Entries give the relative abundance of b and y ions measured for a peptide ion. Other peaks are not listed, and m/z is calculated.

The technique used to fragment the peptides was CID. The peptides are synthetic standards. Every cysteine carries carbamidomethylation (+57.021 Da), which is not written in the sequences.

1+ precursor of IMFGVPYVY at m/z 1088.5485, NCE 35
392.200 | 2 "b3" / 444.213 | 5 "y3"
449.222 | 8 "b4" / 541.266 | 999 "y4"
548.290 | 116 "b5" / 640.334 | 19 "y5"
645.343 | 15 "b6" / 697.356 | 20 "y6"
808.406 | 261 "b7" / 844.424 | 80 "y7"
907.475 | 704 "b8" / 975.464 | 3 "y8"

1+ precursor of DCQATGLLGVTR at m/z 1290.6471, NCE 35
375.235 | 1 "y3" / 404.123 | 2 "b3"
432.257 | 5 "y4" / 475.161 | 2 "b4"
545.341 | 9 "y5" / 576.208 | 3 "b5"
633.230 | 4 "b6" / 658.425 | 6 "y6"
715.446 | 17 "y7" / 746.314 | 13 "b7"
816.494 | 14 "y8" / 859.398 | 8 "b8"
887.531 | 19 "y9" / 916.419 | 8 "b9"
1015.488 | 31 "b10" / 1015.589 | 31 "y10"
1116.535 | 5 "b11" / 1175.620 | 999 "y11"

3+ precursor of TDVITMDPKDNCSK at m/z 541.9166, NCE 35
197.591 | 16 "y3²⁺" / 217.082 | 107 "b2"
234.145 | 7 "y2" / 312.126 | 9 "y5²⁺"
316.150 | 111 "b3" / 376.174 | 10 "y6²⁺"
394.175 | 7 "y3" / 424.700 | 428 "y7²⁺"
429.234 | 60 "b4" / 482.214 | 36 "y8²⁺"
501.252 | 22 "b9²⁺" / 508.218 | 29 "y4"
530.282 | 167 "b5" / 547.734 | 27 "y9²⁺"
598.258 | 442 "y10²⁺" / 615.787 | 13 "b11²⁺"
623.245 | 29 "y5" / 654.800 | 656 "y11²⁺"
661.323 | 22 "b6" / 695.802 | 54 "b12²⁺"
704.334 | 999 "y12²⁺" / 739.319 | 39 "b13²⁺"
751.340 | 13 "y6" / 761.847 | 67 "y13²⁺"
776.349 | 57 "b7" / 848.393 | 29 "y7"
873.402 | 2 "b8" / 963.420 | 2 "y8"
1116.524 | 1 "b10" / 1195.508 | 1 "y10"
1230.567 | 1 "b11"

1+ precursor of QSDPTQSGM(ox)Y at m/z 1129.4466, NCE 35
329.117 | 5 "y2" / 331.125 | 2 "b3"
386.138 | 7 "y3" / 428.178 | 2 "b4"
473.170 | 51 "y4" / 529.225 | 50 "b5"
601.229 | 166 "y5" / 657.284 | 151 "b6"
702.276 | 34 "y6" / 744.316 | 110 "b7"
799.329 | 999 "y7" / 801.337 | 63 "b8"
914.356 | 303 "y8" / 948.373 | 197 "b9"
1001.388 | 16 "y9"

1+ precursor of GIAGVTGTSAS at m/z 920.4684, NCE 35
299.171 | 11 "b4" / 365.167 | 22 "y4"
398.240 | 44 "b5" / 422.188 | 55 "y5"
499.287 | 203 "b6" / 523.236 | 384 "y6"
556.309 | 178 "b7" / 622.304 | 79 "y7"
657.357 | 185 "b8" / 679.326 | 159 "y8"
744.389 | 382 "b9" / 750.363 | 316 "y9"
815.426 | 999 "b10" / 863.447 | 3 "y10"

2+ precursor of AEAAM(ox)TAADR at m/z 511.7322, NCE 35
175.119 | 200 "y1" / 201.087 | 394 "b2"
267.138 | 4 "y5²⁺" / 272.124 | 273 "b3"
290.146 | 162 "y2" / 340.655 | 100 "y6²⁺"
343.161 | 194 "b4" / 361.183 | 449 "y3"
376.174 | 77 "y7²⁺" / 411.692 | 711 "y8²⁺"
432.220 | 628 "y4" / 476.214 | 86 "y9²⁺"
490.197 | 341 "b5" / 533.268 | 951 "y5"
591.244 | 82 "b6" / 662.281 | 423 "b7"
680.303 | 607 "y6" / 733.319 | 107 "b8"
751.340 | 553 "y7" / 822.377 | 999 "y8"
848.345 | 272 "b9" / 951.420 | 2 "y9"

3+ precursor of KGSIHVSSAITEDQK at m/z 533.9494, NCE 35
186.124 | 33 "b2" / 195.603 | 3 "y3²⁺"
260.124 | 14 "y4²⁺" / 262.153 | 64 "b5²⁺"
273.156 | 6 "b3" / 275.171 | 270 "y2"
310.648 | 51 "y5²⁺" / 311.687 | 167 "b6²⁺"
355.203 | 358 "b7²⁺" / 367.190 | 90 "y6²⁺"
386.240 | 42 "b4" / 390.198 | 131 "y3"
398.719 | 74 "b8²⁺" / 434.238 | 572 "b9²⁺"
446.225 | 39 "y8²⁺" / 489.741 | 91 "y9²⁺"
490.780 | 577 "b10²⁺" / 519.241 | 356 "y4"
523.299 | 448 "b5" / 539.275 | 8 "y10²⁺"
541.304 | 59 "b11²⁺" / 605.825 | 154 "b12²⁺"
607.804 | 30 "y11²⁺" / 620.289 | 999 "y5"
622.367 | 190 "b6" / 663.338 | 729 "b13²⁺"
664.346 | 43 "y12²⁺" / 707.862 | 42 "y13²⁺"
709.399 | 62 "b7" / 727.368 | 278 "b14²⁺"
733.373 | 597 "y6" / 736.373 | 643 "y14²⁺"
796.431 | 54 "b8" / 804.410 | 189 "y7"
867.468 | 253 "b9" / 891.442 | 262 "y8"
978.474 | 367 "y9" / 980.552 | 120 "b10"
1077.542 | 39 "y10"

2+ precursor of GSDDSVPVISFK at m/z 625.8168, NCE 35
260.088 | 8 "b3" / 294.181 | 19 "y2"
375.115 | 57 "b4" / 381.213 | 184 "y3"
462.147 | 60 "b5" / 494.297 | 50 "y4"
496.277 | 2 "y9²⁺" / 553.790 | 21 "y10²⁺"
561.215 | 390 "b6" / 593.366 | 8 "y5"
597.306 | 5 "y11²⁺" / 658.268 | 4 "b7"
690.419 | 999 "y6" / 757.336 | 33 "b8"
789.487 | 132 "y7" / 870.420 | 159 "b9"
876.519 | 108 "y8" / 957.452 | 29 "b10"
991.546 | 44 "y9" / 1104.521 | 14 "b11"
1106.573 | 23 "y10"

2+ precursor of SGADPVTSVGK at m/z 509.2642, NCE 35
145.061 | 12 "b2" / 147.113 | 9 "y1"
204.134 | 56 "y2" / 216.098 | 120 "b3"
246.145 | 9 "y5²⁺" / 303.203 | 31 "y3"
331.125 | 546 "b4" / 344.205 | 160 "y7²⁺"
390.235 | 77 "y4" / 401.719 | 61 "y8²⁺"
428.178 | 64 "b5" / 437.237 | 58 "y9²⁺"
465.748 | 41 "y10²⁺" / 491.282 | 234 "y5"
527.246 | 54 "b6" / 590.351 | 35 "y6"
628.294 | 70 "b7" / 687.404 | 999 "y7"
715.326 | 23 "b8" / 802.430 | 256 "y8"
814.394 | 75 "b9" / 871.416 | 81 "b10"
873.468 | 82 "y9" / 930.489 | 6 "y10"

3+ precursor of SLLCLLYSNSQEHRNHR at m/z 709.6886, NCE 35
201.123 | 10 "b2" / 291.665 | 4 "y4²⁺"
312.178 | 11 "y2" / 314.207 | 49 "b3"
360.194 | 25 "y5²⁺" / 426.221 | 16 "y3"
474.238 | 51 "b4" / 488.745 | 11 "y7²⁺"
532.261 | 32 "y8²⁺" / 582.322 | 15 "y4"
587.322 | 96 "b5" / 589.282 | 119 "y9²⁺"
632.798 | 228 "y10²⁺" / 700.406 | 336 "b6"
714.330 | 73 "y11²⁺" / 719.381 | 18 "y5"
770.872 | 724 "y12²⁺" / 773.372 | 18 "b13²⁺"
827.414 | 679 "y13²⁺" / 848.423 | 12 "y6"
851.422 | 20 "b14²⁺" / 863.470 | 41 "b7"
907.429 | 999 "y14²⁺" / 908.444 | 263 "b15²⁺"
950.502 | 28 "b8" / 963.971 | 657 "y15²⁺"
976.482 | 9 "y7" / 976.973 | 67 "b16²⁺"
1020.513 | 15 "y16²⁺" / 1063.514 | 6 "y8"
1064.544 | 4 "b9" / 1151.577 | 2 "b10"
1177.557 | 6 "y9" / 1264.589 | 1 "y10"
1279.635 | 2 "b11" / 1408.678 | 1 "b12"
1545.737 | 1 "b13"

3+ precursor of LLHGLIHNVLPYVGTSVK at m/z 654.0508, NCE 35
211.132 | 1 "b4²⁺" / 227.175 | 7 "b2"
246.145 | 1 "y5²⁺" / 246.181 | 1 "y2"
295.679 | 1 "y6²⁺" / 324.216 | 1 "b6²⁺"
333.213 | 6 "y3" / 364.234 | 46 "b3"
377.211 | 3 "y7²⁺" / 392.745 | 59 "b7²⁺"
421.256 | 18 "b4" / 425.737 | 154 "y8²⁺"
434.261 | 16 "y4" / 449.767 | 315 "b8²⁺"
482.279 | 52 "y9²⁺" / 491.282 | 60 "y5"
499.301 | 592 "b9²⁺" / 531.813 | 5 "y10²⁺"
534.340 | 24 "b5" / 555.843 | 842 "b10²⁺"
588.835 | 14 "y11²⁺" / 590.351 | 56 "y6"
604.369 | 38 "b11²⁺" / 647.424 | 20 "b6"
713.906 | 22 "y13²⁺" / 735.435 | 29 "b13²⁺"
753.414 | 43 "y7" / 763.946 | 15 "b14²⁺"
770.448 | 14 "y14²⁺" / 784.483 | 33 "b7"
798.959 | 211 "y15²⁺" / 814.470 | 10 "b15²⁺"
850.467 | 999 "y8" / 898.526 | 13 "b8"
924.031 | 2 "y17²⁺" / 963.551 | 225 "y9"
997.594 | 49 "b9" / 1062.619 | 39 "y10"
1110.678 | 87 "b10" / 1176.662 | 20 "y11"
1207.731 | 1 "b11" / 1313.721 | 1 "y12"
1426.805 | 1 "y13" / 1526.884 | 1 "b14"
1539.889 | 1 "y14"